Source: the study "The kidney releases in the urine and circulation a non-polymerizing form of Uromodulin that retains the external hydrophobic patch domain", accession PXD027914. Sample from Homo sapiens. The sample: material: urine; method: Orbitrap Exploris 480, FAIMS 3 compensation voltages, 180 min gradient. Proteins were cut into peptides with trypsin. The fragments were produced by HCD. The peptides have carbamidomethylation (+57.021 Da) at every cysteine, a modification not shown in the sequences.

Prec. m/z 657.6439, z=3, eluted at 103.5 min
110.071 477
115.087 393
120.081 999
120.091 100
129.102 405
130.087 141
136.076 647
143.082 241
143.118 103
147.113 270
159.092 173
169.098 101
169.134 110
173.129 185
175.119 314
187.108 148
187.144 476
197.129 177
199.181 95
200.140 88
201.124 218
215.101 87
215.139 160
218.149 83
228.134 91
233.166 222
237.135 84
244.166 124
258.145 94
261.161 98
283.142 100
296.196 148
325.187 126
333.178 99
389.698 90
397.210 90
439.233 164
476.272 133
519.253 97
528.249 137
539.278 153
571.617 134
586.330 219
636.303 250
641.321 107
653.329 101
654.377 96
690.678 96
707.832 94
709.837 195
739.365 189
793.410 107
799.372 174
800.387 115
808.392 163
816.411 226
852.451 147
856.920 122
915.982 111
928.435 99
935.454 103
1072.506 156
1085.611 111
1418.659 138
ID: VDPVQNLGDSFYCSIEK (0.90)
Modified residues: only the fixed ones
Formula: C86H131N21O30S
Precursor error: +0.4 ppm
Explained intensity: 36%
Cleavages seen: 7 of 16
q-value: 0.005
Termini: one end was not made by the enzyme
Fragment ions: 147.113 is y1+, 476.272 is y4+, 636.303 is y5+, 799.372 is y6+, 215.101 is b2+, 539.278 is b5+, 653.329 is b6+, 129.102 is y1-H2O+, 130.087 is y1-NH3+, 258.145 is y2-H2O+, 928.435 is y7-H2O+, 707.832 is y12-H2O++, 187.108 is a2+, 325.187 is internal-PVQ, 439.233 is internal-PVQN, 120.081 is Imm-F, 136.076 is Imm-Y